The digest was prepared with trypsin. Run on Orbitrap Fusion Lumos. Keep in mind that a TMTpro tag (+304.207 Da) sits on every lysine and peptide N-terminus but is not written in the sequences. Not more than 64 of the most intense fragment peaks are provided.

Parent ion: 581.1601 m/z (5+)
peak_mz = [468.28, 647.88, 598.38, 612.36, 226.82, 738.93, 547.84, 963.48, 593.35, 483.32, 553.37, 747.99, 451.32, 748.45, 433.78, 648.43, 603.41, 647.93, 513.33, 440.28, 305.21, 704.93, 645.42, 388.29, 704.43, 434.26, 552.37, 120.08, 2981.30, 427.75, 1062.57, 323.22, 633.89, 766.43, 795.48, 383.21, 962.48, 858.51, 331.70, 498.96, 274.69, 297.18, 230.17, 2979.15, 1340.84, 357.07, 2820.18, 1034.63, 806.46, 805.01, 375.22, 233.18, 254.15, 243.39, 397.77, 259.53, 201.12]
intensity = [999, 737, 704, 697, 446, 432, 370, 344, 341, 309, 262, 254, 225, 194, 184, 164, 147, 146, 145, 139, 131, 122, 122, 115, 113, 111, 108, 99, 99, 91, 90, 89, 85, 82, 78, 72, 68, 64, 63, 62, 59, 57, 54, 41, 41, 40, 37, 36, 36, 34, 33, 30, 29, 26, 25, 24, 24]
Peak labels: 647.88 b(6)++; 598.38 y(8)++; 612.36 b(5)++; 738.93 b(8)-H2O++; 547.84 b(4)++; 593.35 y(5); 483.32 b(3)++; 433.78 b(2)++; 603.41 internal GLK; 513.33 y(6)++; 305.21 whole tag; 704.93 b(7)++ M+1; 704.43 b(7)++; 434.26 b(1); 795.48 b(9)-H2O++; 383.21 y(3); 297.18 y(5)++; 201.12 internal IS
Interpretation: EKVEEAISLVGLKPLAHR, 0.99
PTMs: only the fixed ones
Elemental formula: C113[13C]21H228N28[15N]6O35
Theoretical neutral mass: 2900.7633 Da
Precursor error: +0.3 ppm
Intensity explained: 49%
Bonds covered: 11 of 17
Neutral mass: 2900.764 Da